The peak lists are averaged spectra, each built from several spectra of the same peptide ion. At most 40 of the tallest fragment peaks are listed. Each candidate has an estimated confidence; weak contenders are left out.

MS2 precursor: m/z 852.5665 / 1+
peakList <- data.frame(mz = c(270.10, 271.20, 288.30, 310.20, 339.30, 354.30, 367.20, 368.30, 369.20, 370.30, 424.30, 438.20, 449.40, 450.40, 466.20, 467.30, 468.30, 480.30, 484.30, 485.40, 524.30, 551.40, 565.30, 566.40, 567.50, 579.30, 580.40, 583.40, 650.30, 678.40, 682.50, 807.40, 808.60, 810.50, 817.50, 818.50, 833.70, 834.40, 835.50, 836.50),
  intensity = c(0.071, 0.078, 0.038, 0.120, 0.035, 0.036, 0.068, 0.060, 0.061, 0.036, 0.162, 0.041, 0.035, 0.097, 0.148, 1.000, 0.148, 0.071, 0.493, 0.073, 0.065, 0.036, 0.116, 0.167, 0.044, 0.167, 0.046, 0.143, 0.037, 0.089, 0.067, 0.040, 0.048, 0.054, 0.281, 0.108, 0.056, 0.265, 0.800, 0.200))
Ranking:
- GLVVPVIR	high, 99%
Mods: none
Bonds covered: 5 of 7
Order not shown by the fragments: G1-V3
What each peak is:
- b5, 466.20
- y4-NH3, 467.30
- y4-NH3 isotope, 468.30
- y4, 484.30
- y4 isotope, 485.40
- b6, 565.30
- y5, 583.40
- b7, 678.40
- p-NH3, 835.50

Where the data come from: Derived from Rattus norvegicus. Fragmentation = CID. Fragment m/z values are accurate only to about 0.5.